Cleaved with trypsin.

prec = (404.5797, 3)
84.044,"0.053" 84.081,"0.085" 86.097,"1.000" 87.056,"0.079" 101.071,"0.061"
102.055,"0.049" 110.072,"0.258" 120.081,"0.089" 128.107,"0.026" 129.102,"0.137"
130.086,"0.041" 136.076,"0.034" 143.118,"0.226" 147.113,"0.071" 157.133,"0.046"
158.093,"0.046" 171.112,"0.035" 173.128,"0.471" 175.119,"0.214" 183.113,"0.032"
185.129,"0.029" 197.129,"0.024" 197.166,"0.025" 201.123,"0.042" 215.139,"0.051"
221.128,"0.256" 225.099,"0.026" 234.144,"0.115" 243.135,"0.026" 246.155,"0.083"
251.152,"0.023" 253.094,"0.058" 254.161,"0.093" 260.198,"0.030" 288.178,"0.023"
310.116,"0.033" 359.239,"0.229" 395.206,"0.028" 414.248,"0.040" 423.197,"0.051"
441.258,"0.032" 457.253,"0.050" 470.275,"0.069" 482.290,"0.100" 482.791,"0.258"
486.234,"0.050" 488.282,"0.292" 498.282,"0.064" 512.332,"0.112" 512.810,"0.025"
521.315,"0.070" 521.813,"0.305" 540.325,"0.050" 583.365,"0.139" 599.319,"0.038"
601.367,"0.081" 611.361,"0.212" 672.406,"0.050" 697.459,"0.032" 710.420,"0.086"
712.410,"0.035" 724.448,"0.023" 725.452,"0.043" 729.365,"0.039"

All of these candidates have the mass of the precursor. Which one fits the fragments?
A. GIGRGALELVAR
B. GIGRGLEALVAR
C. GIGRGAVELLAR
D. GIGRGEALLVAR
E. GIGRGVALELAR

E, GIGRGVALELAR.

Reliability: very strong
Ion assignments: y1 at 175.119, y2 at 246.155, y3 at 359.239, y4 at 488.282, y5 at 601.367, y6 at 672.406, y10(2+) at 521.315, b2 at 171.112, b5 at 441.258, b5(2+) at 221.128, b6 at 540.325, b7 at 611.361, b8 at 724.448, y1-NH3 at 158.093, y4-H2O at 470.275, a2 at 143.118, a6 at 512.332, a7 at 583.365, internal-AL-CO at 157.133, internal-AL at 185.129, internal-LE-CO at 215.139, internal-LE at 243.135, imm E-H2O at 84.044, imm L/I at 86.097, imm E at 102.055